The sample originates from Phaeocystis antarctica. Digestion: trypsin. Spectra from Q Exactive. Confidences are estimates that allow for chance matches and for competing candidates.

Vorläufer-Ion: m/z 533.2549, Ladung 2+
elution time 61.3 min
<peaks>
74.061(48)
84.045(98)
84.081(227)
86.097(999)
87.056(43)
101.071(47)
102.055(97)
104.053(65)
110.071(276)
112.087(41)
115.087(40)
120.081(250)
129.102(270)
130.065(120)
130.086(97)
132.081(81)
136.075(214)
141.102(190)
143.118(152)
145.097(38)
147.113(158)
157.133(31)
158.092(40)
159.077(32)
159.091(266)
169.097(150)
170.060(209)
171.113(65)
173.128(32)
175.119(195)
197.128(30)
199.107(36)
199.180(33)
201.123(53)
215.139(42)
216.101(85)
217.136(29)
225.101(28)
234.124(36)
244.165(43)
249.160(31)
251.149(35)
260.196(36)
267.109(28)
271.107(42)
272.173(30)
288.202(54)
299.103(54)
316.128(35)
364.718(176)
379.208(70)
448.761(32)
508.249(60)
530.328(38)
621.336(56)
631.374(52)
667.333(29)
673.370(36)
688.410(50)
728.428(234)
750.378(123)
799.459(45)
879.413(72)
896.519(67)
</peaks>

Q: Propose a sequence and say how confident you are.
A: WEEIEFGR, 99%

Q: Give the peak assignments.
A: 84.05 -> imm. E-H2O, 86.10 -> imm. L/I, 102.06 -> imm. E, 112.09 -> imm. R-NH3, 120.08 -> imm. F, 158.09 -> y1-NH3, 159.09 -> imm. W, 175.12 -> y1, 316.13 -> b2, 379.21 -> y3, 508.25 -> y4, 621.34 -> y5, 750.38 -> y6, 879.41 -> y7

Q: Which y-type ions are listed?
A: y1, y3, y4, y5, y6 and y7.